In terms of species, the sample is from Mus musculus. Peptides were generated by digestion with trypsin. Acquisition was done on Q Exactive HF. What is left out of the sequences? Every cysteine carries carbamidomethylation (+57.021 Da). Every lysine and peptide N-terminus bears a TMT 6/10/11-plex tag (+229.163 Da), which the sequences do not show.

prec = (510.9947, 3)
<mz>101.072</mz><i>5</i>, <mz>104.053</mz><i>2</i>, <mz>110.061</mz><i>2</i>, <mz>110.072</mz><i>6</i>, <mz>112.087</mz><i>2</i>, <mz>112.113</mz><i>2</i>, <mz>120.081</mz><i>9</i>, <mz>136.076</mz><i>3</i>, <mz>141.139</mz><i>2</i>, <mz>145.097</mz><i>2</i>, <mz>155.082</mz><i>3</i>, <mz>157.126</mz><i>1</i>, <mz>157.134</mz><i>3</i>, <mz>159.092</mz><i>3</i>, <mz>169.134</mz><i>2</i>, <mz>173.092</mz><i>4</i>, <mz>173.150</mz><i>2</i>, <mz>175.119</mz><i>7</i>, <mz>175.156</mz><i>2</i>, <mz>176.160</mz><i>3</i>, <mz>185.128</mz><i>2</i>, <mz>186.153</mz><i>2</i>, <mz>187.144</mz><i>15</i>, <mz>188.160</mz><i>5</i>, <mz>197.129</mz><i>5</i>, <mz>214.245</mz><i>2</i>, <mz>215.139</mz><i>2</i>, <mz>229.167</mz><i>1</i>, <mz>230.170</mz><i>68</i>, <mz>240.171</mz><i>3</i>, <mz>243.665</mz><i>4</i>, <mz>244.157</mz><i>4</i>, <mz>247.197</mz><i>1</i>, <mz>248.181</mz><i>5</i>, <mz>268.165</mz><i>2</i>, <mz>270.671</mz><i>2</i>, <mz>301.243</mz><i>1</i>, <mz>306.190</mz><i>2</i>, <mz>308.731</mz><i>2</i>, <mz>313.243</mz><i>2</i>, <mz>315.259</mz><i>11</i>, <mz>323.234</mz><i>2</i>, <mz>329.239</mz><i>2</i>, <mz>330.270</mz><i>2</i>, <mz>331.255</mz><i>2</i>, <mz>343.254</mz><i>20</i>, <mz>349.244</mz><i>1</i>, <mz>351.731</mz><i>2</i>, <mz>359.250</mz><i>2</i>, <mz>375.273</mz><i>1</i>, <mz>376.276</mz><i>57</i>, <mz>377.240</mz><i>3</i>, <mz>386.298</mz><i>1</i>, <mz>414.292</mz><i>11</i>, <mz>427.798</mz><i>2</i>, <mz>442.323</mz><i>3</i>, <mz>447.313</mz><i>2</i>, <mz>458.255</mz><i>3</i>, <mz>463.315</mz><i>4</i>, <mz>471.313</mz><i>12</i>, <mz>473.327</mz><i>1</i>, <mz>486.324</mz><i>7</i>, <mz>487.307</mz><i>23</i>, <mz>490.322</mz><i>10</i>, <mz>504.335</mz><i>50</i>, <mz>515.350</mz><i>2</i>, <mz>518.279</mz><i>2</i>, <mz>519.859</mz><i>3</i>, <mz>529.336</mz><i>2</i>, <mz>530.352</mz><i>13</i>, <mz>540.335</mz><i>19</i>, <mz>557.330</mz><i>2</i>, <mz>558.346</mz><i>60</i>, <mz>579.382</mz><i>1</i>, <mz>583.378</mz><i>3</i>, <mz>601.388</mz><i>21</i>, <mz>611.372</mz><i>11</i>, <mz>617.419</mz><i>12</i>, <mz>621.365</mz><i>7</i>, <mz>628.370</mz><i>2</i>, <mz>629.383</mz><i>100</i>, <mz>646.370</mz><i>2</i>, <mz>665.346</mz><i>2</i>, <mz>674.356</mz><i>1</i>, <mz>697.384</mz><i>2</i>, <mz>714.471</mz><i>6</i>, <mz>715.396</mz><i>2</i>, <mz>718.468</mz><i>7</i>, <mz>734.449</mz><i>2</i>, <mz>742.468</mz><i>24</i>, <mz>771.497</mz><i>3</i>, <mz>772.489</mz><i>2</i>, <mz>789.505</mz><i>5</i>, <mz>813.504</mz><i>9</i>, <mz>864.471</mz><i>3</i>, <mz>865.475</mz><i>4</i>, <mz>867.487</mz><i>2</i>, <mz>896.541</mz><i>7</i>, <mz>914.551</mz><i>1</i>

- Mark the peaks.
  {"376.28": "y1 +K", "504.34": "y2 +Q", "617.42": "y3 +L", "718.47": "y4 +T", "789.51": "y5 +A", "343.25": "b1 +I", "414.29": "b2 +A", "471.31": "b3 +G", "558.35": "b4 +S", "629.38": "b5 +A", "742.47": "b6 +I", "813.50": "b7 +A", "914.55": "b8 +T", "359.25": "y1-NH3", "486.32": "y2-H2O", "244.16": "y2-NH3 2+", "771.50": "y5-H2O", "540.34": "b4-H2O", "611.37": "b5-H2O", "896.54": "b8-H2O", "315.26": "a1", "386.30": "a2", "530.35": "a4", "601.39": "a5", "714.47": "a6", "145.10": "AT-CO internal", "155.08": "AT-H2O internal", "157.13": "AI-CO internal", "173.09": "AT internal", "185.13": "AI internal", "187.14": "TL-CO internal", "197.13": "TL-H2O internal", "215.14": "TL internal", "101.07": "imm(Q)", "230.17": "cleaved tag"}

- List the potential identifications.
  IAGSAIATLQK 0.99

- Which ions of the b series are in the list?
  b1, b2, b3, b4, b5, b6, b7 and b8.

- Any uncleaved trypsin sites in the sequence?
  No.

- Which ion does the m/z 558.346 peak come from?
  m/z 558.346: b4, the first 4 residues (IAGS), charge 1+.